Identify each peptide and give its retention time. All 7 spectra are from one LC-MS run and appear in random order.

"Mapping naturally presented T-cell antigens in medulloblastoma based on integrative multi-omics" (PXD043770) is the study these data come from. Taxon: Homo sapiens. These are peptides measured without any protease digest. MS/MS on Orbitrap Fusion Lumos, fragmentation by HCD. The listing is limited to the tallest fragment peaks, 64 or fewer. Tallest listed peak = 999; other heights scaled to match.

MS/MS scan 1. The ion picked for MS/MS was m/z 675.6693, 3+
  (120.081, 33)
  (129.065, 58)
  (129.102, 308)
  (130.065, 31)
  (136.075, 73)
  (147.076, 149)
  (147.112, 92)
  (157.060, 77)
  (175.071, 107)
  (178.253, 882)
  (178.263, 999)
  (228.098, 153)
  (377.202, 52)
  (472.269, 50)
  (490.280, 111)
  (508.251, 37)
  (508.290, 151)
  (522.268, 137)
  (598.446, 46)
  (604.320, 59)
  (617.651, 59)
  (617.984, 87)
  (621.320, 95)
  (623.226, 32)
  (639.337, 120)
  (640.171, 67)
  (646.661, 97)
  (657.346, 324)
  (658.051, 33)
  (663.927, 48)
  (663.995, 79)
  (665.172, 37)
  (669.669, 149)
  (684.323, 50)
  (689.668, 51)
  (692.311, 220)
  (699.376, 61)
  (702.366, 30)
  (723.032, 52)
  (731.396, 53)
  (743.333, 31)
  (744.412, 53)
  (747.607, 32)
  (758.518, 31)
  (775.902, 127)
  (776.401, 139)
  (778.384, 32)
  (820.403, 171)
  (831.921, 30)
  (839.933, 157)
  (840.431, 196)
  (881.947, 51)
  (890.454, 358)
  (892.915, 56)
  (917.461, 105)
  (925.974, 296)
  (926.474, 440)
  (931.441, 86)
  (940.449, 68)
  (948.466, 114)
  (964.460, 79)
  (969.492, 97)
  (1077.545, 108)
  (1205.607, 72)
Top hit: SSATQFRWIQKGEETEK
Probability: 0.90
Close rivals: n/a
Peak labels:
120.081: F immonium
129.102: y1-H2O
147.076: a2
147.112: y1
157.060: b2-H2O
175.071: b2
228.098: b3-H2O
377.202: y3
522.268: y9-H2O^2
617.651: y15^3
617.984: y15^3 iso1
646.661: y16^3
669.669: precursor-H2O^3
692.311: y6
702.366: y11^2
775.902: y12^2
776.401: y12^2 iso1
778.384: b7
820.403: y7
839.933: y13^2
840.431: y13^2 iso1
881.947: y14-NH3^2
890.454: y14^2
917.461: y15-NH3^2
925.974: y15^2
926.474: y15^2 iso1
931.441: y8-NH3
948.466: y8
964.460: b8
969.492: y16^2
1077.545: b9
1205.607: b10
Elution time: 38.4 minutes

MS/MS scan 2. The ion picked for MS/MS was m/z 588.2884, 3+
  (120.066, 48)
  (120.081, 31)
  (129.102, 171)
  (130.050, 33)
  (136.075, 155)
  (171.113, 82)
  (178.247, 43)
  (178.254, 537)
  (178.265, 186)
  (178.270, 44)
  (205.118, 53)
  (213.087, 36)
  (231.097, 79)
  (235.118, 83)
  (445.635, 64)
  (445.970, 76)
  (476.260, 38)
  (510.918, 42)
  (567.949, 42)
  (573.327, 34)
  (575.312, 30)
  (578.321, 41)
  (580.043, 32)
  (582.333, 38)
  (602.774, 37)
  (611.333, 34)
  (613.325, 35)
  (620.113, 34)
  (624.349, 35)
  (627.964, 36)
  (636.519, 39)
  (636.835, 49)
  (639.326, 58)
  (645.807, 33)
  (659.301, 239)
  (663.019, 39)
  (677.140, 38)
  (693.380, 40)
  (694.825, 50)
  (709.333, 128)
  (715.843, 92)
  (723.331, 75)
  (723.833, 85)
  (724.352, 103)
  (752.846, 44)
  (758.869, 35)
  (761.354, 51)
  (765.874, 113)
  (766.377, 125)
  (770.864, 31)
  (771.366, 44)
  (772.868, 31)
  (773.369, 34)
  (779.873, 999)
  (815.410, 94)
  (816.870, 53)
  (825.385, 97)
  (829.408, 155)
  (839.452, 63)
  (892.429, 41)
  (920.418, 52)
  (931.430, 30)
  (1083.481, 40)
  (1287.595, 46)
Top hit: IGAPHYYEQTRGGQVS
Probability: 0.99
Close rivals: n/a
Peak labels:
136.075: Y immonium
171.113: b2
205.118: y2
476.260: b5
611.333: a6
639.326: b6
715.843: b13^2
752.846: y13-NH3^2
761.354: y13^2
770.864: b14-H2O^2
771.366: b14-NH3^2
779.873: b14^2
816.870: y15-NH3^2
825.385: y15^2
829.408: b15^2
931.430: b8
1287.595: y11
Elution time: 34.3 minutes

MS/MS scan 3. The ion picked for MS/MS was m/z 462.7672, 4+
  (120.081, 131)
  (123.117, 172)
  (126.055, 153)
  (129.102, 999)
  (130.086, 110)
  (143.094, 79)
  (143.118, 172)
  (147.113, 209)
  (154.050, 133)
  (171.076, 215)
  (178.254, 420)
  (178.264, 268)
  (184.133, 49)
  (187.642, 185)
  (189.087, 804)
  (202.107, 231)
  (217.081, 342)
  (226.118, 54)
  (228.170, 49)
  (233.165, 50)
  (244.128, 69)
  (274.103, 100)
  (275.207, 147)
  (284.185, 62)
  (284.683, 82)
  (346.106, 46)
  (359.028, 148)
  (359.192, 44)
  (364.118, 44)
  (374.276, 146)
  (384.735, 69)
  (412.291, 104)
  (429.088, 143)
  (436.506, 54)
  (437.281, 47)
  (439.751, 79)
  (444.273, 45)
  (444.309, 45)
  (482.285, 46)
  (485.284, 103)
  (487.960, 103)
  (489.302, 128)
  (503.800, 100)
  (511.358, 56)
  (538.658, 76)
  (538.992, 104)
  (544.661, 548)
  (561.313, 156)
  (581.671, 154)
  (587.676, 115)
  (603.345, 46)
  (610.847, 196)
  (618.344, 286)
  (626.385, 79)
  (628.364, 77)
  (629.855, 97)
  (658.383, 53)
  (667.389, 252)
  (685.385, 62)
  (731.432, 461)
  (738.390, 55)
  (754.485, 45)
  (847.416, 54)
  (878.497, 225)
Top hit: SEGLKLVDKFLEDVKK
Probability: 0.99
Close rivals: n/a
Peak labels:
120.081: F immonium
129.102: y1-H2O
130.086: y1-NH3
147.113: y1
187.642: y3^2
189.087: a2
217.081: b2
228.170: int. VK
244.128: int. DK
274.103: b3
275.207: y2
374.276: y3
412.291: int. GLKL
439.751: y7^2
487.960: y12^3
489.302: y4
503.800: y8^2
544.661: y14^3
561.313: y9^2
587.676: y15^3
610.847: y10^2
618.344: y5
628.364: b6
658.383: y11-H2O^2
667.389: y11^2
731.432: y6
878.497: y7
Elution time: 62.1 minutes

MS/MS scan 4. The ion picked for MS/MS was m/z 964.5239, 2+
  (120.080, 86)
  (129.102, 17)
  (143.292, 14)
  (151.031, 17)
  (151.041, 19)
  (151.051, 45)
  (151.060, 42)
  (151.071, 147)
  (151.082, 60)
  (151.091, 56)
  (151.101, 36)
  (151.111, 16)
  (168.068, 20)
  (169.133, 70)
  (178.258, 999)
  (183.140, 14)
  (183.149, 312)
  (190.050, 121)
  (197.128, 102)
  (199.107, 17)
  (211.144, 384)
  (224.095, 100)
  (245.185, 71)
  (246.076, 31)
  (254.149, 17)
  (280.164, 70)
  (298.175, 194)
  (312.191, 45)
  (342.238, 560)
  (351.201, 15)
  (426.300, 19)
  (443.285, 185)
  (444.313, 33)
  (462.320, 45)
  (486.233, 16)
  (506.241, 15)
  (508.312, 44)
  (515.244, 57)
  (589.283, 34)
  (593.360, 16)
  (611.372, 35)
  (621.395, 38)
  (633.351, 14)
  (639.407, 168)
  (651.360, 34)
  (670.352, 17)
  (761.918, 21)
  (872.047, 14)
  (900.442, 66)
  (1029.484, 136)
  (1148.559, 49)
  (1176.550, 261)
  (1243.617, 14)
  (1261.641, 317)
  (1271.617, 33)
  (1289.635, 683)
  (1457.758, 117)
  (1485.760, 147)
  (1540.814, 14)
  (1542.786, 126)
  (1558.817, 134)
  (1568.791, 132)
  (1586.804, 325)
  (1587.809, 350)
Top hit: ERAELATEEFLPVTPIL
Probability: 0.99
Close rivals: n/a
Peak labels:
120.080: F immonium
169.133: int. PV-CO
183.149: int. LP-CO
197.128: int. PV
199.107: int. TP
211.144: int. LP
245.185: y2
280.164: int. PVT-H2O
298.175: int. PVT
312.191: int. TPI
342.238: y3
443.285: y4
486.233: b4
506.241: b9-H2O^2
508.312: int. PVTPI
515.244: b9^2
621.395: y6-H2O
639.407: y6
670.352: b6
900.442: b8
1029.484: b9
1148.559: a10
1176.550: b10
1261.641: a11
1271.617: b11-H2O
1289.635: b11
1457.758: a13
1485.760: b13
1558.817: a14
1568.791: b14-H2O
1586.804: b14
1587.809: b14 iso1
Elution time: 87.3 minutes

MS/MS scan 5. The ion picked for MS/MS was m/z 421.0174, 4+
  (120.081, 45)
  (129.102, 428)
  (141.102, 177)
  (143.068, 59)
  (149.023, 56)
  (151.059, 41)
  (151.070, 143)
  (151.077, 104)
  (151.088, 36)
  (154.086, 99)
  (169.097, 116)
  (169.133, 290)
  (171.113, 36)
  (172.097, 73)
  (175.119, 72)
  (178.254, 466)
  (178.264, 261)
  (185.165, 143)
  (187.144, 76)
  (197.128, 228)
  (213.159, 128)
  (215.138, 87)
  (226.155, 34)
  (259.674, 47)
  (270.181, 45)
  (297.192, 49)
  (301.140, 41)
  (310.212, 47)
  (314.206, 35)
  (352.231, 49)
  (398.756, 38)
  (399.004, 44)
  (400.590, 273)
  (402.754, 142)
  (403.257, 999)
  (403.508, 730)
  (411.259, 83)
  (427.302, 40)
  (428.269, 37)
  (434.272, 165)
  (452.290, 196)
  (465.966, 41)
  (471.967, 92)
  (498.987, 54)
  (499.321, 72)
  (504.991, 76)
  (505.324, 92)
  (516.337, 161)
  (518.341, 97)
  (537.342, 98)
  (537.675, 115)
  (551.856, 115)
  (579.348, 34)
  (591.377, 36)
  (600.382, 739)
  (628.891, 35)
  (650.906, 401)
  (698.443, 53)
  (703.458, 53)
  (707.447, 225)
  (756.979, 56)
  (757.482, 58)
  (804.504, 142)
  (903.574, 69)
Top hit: APVLTPAKVTGKSKKR
Probability: 0.99
Close rivals: n/a
Peak labels:
141.102: a2
151.088: b2-H2O
169.097: b2
169.133: int. PV-CO
175.119: y1
185.165: int. VL-CO
187.144: int. LT-CO
197.128: int. PV
213.159: int. VL
215.138: int. LT
259.674: y4^2
297.192: int. PAK
310.212: int. PVL
314.206: int. VLT
352.231: y6^2
400.590: y11^3
402.754: y7^2
403.257: y15^4
403.508: y15^4 iso1
411.259: int. PVLT
434.272: y12^3
452.290: y8^2
471.967: y13^3
504.991: y14^3
505.324: y14^3 iso1
516.337: y9^2
518.341: y4
537.342: y15^3
537.675: y15^3 iso1
551.856: y10^2
579.348: b6
591.377: y11-H2O^2
600.382: y11^2
650.906: y12^2
698.443: y13-H2O^2
703.458: y6
707.447: y13^2
756.979: y14^2
757.482: y14^2 iso1
804.504: y7
903.574: y8
Elution time: 17.0 minutes

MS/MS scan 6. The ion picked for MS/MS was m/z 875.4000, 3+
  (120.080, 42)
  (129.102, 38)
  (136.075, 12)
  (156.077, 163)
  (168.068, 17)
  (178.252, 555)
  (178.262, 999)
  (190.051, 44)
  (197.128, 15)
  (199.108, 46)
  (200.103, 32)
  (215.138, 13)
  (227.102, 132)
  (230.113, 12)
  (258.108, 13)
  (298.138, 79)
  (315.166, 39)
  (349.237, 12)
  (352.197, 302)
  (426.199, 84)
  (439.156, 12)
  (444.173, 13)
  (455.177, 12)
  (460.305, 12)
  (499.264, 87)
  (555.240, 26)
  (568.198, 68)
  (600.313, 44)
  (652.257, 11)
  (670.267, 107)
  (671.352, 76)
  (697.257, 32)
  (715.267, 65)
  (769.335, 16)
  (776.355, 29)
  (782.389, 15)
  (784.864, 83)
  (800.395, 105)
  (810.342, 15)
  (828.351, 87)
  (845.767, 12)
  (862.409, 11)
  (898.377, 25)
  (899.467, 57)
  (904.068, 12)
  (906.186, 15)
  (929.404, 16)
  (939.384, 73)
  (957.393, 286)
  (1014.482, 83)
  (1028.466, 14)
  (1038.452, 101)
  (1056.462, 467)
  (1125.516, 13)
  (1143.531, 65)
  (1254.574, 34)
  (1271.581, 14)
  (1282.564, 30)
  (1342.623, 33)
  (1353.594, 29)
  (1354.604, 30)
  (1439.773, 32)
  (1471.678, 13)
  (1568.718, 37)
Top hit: EGDHEFLEVPEAQEDVEATFPVH
Probability: 0.99
Close rivals: n/a
Peak labels:
120.080: F immonium
156.077: y1
197.128: int. VP
199.108: int. PE-CO
200.103: int. AQ
227.102: int. PE
230.113: int. QE-CO
258.108: int. QE
298.138: int. PEA
352.197: y3
426.199: int. PEAQ
439.156: b4
444.173: int. AQED
499.264: y4
555.240: int. PEAQE
568.198: b5
600.313: y5
670.267: int. PEAQED
671.352: y6
697.257: b6-H2O
715.267: b6
776.355: y14-NH3^2
782.389: y7-H2O
784.864: y14^2
800.395: y7
810.342: b7-H2O
828.351: b7
899.467: y8
929.404: a8
939.384: b8-H2O
957.393: b8
1014.482: y9
1028.466: a9
1038.452: b9-H2O
1056.462: b9
1125.516: y10-H2O
1143.531: y10
1271.581: y11
1282.564: b11
1342.623: y12
1353.594: b12
1354.604: b12 iso1
1471.678: y13
1568.718: y14
Elution time: 73.9 minutes

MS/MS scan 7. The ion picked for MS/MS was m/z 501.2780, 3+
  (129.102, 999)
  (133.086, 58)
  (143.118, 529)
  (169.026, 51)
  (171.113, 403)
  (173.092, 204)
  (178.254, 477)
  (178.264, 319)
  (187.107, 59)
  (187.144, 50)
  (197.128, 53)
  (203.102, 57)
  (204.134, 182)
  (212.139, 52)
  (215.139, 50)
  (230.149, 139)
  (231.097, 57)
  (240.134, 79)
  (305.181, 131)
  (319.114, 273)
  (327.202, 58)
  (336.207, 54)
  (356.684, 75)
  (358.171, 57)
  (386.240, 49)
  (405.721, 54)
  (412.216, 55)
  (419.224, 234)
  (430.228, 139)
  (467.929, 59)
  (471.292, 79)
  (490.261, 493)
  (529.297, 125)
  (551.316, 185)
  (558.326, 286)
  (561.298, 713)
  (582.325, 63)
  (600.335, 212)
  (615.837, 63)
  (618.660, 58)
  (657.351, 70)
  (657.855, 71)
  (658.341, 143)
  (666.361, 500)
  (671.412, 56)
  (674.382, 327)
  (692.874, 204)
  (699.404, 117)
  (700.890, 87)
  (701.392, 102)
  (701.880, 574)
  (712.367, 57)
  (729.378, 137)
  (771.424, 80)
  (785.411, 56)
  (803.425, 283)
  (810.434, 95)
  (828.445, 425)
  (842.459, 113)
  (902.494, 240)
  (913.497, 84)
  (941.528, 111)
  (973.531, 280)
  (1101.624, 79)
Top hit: VATEKAVELAANTKG
Probability: 0.99
Close rivals: n/a
Peak labels:
143.118: a2
171.113: b2
173.092: int. AT
187.107: y2-NH3
203.102: int. TE-CO
204.134: y2
212.139: int. TK-H2O
230.149: int. TK
231.097: int. TE
305.181: y3
358.171: int. AANT
405.721: b8-H2O^2
419.224: y4
430.228: int. ATEK
490.261: y5
529.297: b5
551.316: y11^2
561.298: y6
582.325: b6-H2O
600.335: b6
615.837: y12^2
657.351: y7-NH3
666.361: y13^2
671.412: a7
674.382: y7
692.874: y14-H2O^2
699.404: b7
701.880: y14^2
785.411: y8-H2O
803.425: y8
810.434: b8-H2O
828.445: b8
902.494: y9
941.528: b9
973.531: y10
1101.624: y11
Elution time: 35.3 minutes